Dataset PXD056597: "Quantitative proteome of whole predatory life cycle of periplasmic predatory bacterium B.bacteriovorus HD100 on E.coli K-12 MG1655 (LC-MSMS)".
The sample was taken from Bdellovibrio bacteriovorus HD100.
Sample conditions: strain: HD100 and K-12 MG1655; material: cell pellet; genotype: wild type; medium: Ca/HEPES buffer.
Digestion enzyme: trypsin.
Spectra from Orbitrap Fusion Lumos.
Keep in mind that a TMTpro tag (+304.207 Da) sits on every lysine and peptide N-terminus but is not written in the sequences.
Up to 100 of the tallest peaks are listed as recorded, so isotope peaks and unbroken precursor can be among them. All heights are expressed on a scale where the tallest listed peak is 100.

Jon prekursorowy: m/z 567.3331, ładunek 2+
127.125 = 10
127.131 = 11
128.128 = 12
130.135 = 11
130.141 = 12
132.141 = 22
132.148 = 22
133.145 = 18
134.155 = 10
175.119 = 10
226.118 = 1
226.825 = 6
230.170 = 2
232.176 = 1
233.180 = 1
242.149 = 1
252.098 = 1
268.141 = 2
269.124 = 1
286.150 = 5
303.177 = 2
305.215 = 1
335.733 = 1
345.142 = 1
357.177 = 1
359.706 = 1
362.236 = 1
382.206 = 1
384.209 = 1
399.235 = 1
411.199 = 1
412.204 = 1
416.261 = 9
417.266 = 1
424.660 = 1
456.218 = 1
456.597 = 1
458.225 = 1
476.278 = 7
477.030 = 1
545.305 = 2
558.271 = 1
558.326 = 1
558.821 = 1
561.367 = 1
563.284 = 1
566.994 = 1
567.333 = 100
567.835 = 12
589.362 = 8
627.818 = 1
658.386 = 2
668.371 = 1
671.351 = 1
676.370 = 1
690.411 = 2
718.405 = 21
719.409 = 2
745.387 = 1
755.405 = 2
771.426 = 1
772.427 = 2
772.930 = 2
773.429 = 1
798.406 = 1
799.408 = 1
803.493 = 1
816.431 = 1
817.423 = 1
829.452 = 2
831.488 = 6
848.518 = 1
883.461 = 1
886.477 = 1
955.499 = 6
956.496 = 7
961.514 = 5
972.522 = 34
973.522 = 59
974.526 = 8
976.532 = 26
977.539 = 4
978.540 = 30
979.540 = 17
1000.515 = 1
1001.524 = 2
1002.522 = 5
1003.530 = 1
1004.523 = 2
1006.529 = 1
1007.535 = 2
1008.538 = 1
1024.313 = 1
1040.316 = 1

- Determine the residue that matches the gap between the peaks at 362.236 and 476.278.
  Peak-to-peak difference 114.042; matches asparagine (N), residue mass 114.043.

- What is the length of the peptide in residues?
  7 residues in total.

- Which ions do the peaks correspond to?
  175.12: y1 +R, 303.18: y2 +Q, 416.26: y3 +I, 545.31: y4 +E, 658.39: y5 +L, 772.43: y6 +N, 362.24: b1 +G, 476.28: b2 +N, 589.36: b3 +L, 718.41: b4 +E, 831.49: b5 +I, 286.15: y2-NH3, 399.24: y3-NH3, 755.41: y6-NH3, 561.37: a3, 690.41: a4, 803.49: a5, 558.33: p-H2O 2+, 558.82: p-NH3 2+, 567.33: p 2+, 357.18: internal NLE, 305.22: cleaved tag, 127.13: reporter ion, 127.13: reporter ion, 128.13: reporter ion, 130.14: reporter ion, 130.14: reporter ion, 132.14: reporter ion, 132.15: reporter ion, 133.15: reporter ion, 134.16: reporter ion, 417.27: y3 iso1, 567.84: p 2+ iso1, 719.41: b4 iso1, 773.43: y6 iso1

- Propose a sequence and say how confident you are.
  GNLEIQR (very strong)